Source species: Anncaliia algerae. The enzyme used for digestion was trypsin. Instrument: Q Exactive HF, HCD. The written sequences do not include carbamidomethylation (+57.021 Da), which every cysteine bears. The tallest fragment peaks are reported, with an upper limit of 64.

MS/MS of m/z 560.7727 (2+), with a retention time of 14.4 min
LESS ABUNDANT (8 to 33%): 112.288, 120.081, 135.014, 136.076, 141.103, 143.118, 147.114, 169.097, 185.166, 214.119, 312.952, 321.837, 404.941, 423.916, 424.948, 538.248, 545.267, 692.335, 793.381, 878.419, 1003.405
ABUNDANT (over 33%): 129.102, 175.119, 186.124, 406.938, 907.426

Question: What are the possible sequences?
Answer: NVNTFSPEGR [confident, 99%]

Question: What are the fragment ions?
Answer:
immonium F	120.08
y(1)	175.12
a(2)	186.12
b(2)	214.12
y(5)	545.27
y(6)	692.34
y(7)	793.38
y(8)	907.43

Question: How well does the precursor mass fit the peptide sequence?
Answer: Theoretical m/z = 560.7727, thus error = 0.0 ppm.

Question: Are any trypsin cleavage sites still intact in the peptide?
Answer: Count: 0.

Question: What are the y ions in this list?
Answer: y1, y5, y6, y7 and y8.